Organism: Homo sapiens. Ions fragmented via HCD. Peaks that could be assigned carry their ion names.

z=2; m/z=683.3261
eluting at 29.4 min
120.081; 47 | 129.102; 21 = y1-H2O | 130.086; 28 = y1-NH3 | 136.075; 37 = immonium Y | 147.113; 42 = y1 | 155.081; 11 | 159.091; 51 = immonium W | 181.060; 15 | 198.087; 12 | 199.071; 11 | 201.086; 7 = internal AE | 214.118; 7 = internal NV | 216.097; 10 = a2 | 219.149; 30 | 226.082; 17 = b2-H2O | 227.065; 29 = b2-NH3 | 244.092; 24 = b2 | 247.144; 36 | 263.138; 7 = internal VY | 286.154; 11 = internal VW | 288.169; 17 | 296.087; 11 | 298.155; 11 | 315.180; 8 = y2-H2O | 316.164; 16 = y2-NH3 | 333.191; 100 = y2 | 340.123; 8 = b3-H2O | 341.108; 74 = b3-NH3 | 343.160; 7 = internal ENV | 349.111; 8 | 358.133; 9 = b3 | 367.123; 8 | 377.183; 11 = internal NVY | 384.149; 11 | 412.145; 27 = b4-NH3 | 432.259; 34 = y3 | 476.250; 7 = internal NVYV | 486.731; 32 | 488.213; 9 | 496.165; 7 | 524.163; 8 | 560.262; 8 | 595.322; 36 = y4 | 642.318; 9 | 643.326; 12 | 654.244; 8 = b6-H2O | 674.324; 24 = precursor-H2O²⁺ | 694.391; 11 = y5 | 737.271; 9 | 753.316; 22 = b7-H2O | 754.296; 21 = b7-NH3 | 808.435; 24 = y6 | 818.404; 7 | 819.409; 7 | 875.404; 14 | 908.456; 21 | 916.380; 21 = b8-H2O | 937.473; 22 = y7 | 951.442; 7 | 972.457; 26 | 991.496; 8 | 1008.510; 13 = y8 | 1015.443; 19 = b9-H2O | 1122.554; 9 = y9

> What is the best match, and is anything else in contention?
QDNAENVYVWK
Match confidence: very strong, 99%

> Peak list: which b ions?
b2 and b3.